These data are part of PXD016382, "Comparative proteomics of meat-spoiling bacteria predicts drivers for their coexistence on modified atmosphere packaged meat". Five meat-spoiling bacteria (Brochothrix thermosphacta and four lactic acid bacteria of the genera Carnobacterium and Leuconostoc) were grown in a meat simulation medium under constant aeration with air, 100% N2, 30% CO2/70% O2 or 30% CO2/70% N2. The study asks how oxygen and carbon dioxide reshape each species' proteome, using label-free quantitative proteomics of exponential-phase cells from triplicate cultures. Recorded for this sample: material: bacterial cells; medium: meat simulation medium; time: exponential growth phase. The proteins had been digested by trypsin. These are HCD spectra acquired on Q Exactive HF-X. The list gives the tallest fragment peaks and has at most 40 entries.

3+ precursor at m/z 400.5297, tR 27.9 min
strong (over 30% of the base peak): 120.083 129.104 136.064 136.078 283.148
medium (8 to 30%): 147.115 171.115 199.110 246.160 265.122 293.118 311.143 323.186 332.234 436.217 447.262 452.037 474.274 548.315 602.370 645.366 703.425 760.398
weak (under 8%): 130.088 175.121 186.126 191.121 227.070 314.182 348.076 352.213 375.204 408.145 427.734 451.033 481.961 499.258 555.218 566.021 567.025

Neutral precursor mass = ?
1198.567 Da; that is (m/z − 1.00728) times 3.

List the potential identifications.
FYEDPTDGKK - 99%

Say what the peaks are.
y1 147.115, y3 332.234, y4 447.262, y5 548.315, y6 645.366, y6^2 323.186, y7 760.398, b2 311.143, b4 555.218, y1-H2O 129.104, y1-NH3 130.088, y6-H2O^2 314.182, y8-H2O^2 436.217, a2 283.148, int PT-CO 171.115, int GK 186.126, int PT 199.110, int YE-CO 265.122, int YE 293.118, int YED 408.145, int PTDGK 499.258, imm F 120.083, imm Y 136.078

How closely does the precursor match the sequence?
The theoretical m/z is 400.5241, which gives an error of +13.9 ppm.

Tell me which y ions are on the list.
y1, y3, y4, y5, y6 and y7.

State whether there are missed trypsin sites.
1 in total, after K9.

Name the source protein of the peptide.
FAD:protein FMN transferase (MX635_08750, A0AAW8RFT1, Carnobacterium divergens), residues 259 to 268; the same sequence is also encoded elsewhere (other genes: 1).